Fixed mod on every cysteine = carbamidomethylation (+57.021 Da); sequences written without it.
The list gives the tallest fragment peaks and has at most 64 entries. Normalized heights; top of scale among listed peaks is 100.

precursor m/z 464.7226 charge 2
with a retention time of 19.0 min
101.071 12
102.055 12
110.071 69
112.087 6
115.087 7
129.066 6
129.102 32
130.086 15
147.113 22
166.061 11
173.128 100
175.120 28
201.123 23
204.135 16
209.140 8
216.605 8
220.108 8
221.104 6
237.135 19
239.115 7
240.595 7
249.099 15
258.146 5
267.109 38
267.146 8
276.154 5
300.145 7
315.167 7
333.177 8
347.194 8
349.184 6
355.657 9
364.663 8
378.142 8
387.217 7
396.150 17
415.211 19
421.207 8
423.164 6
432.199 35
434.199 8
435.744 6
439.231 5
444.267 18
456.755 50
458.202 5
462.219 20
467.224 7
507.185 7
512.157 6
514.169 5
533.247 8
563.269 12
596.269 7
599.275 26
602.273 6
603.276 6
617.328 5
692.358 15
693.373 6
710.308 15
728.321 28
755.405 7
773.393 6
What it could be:
  SLEHEEGK | 0.99
Formula: C38H61N11O16; Theoretical neutral mass: 927.4298 Da; Matched intensity: 57%; Backbone bonds with an ion: 7 of 7; Precursor neutral mass: 927.431 Da
Explained peaks:
101.071 12 [unassigned]
102.055 12 [Imm-E]
110.071 69 [Imm-H]
112.087 6 [unassigned]
115.087 7 [unassigned]
129.066 6 [unassigned]
129.102 32 [y1-H2O]
130.086 15 [y1-NH3]
147.113 22 [y1]
166.061 11 [unassigned]
173.128 100 [a2]
175.120 28 [unassigned]
201.123 23 [b2]
204.135 16 [y2]
209.140 8 [unassigned]
216.605 8 [unassigned]
220.108 8 [unassigned]
221.104 6 [unassigned]
237.135 19 [unassigned]
239.115 7 [EH-CO internal]
240.595 7 [unassigned]
249.099 15 [EH-H2O internal]
258.146 5 [unassigned]
267.109 38 [EH internal]
267.146 8 [unassigned]
276.154 5 [unassigned]
300.145 7 [y5^2]
315.167 7 [y3-H2O]
333.177 8 [y3]
347.194 8 [unassigned]
349.184 6 [unassigned]
355.657 9 [y6-H2O^2]
364.663 8 [y6^2]
378.142 8 [EHE-H2O internal]
387.217 7 [unassigned]
396.150 17 [EHE internal]
415.211 19 [unassigned]
421.207 8 [y7^2]
423.164 6 [unassigned]
432.199 35 [unassigned]
434.199 8 [unassigned]
435.744 6 [unassigned]
439.231 5 [a4]
444.267 18 [unassigned]
456.755 50 [unassigned]
458.202 5 [unassigned]
462.219 20 [y4]
467.224 7 [b4]
507.185 7 [unassigned]
512.157 6 [unassigned]
514.169 5 [unassigned]
533.247 8 [unassigned]
563.269 12 [unassigned]
596.269 7 [b5]
599.275 26 [y5]
602.273 6 [unassigned]
603.276 6 [unassigned]
617.328 5 [unassigned]
692.358 15 [unassigned]
693.373 6 [unassigned]
710.308 15 [y6-H2O]
728.321 28 [y6]
755.405 7 [unassigned]
773.393 6 [unassigned]

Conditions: The analysed material came from Mus musculus. Tissue powder lysed in guanidine hydrochloride, reduced, alkylated, trypsin digested, SPE desalted; nanoLC on 50 cm C18 column, Orbitrap Exploris 480, BoxCar DDA acquisition for individual samples; high-pH fractionated pooled library acquired by DDA. Sample conditions: strain: PWK/PhJ; material: heart. Digestion: trypsin. Instrument: Orbitrap Exploris 480; fragmentation: HCD.